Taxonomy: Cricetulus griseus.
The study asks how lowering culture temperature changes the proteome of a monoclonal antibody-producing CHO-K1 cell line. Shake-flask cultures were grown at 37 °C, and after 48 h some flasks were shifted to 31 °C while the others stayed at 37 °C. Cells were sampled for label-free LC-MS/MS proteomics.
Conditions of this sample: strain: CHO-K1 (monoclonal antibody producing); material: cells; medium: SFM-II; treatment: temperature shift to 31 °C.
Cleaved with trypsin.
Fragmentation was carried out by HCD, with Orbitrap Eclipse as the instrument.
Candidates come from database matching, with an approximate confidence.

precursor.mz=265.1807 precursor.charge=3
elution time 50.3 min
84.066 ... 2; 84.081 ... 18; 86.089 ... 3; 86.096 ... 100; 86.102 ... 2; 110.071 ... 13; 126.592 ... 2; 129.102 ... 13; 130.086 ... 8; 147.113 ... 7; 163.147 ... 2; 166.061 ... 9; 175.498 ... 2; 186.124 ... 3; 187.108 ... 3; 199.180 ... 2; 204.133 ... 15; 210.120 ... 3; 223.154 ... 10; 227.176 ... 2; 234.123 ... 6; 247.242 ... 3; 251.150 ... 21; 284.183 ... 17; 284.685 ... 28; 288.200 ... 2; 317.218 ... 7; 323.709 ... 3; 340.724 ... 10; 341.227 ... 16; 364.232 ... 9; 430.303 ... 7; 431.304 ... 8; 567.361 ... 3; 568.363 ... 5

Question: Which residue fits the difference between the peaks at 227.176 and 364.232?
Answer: The two peaks differ by 137.056; this matches histidine (H), residue mass 137.059.

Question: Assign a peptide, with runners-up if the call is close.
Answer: ILHLLGK
Reliability: confident, 99%

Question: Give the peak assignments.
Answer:
imm(L/I) 86.096
int LH 251.150
imm(K-NH3) 84.081
y5^2+ 284.183
y2 204.133
imm(H) 110.071
y1-H2O 129.102
int LH-CO 223.154
y6^2+ 340.724
b3 364.232
y1-NH3 130.086
y3 317.218
y4 430.303
y1 147.113
y5 567.361
y2-NH3 187.108
y2-H2O 186.124
a2 199.180
b2 227.176

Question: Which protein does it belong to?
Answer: Cullin-7 isoform X1 (Cul7, A0A9J7J2Q4), residues 1678 to 1684 (not unique: other genes encoding it, 4).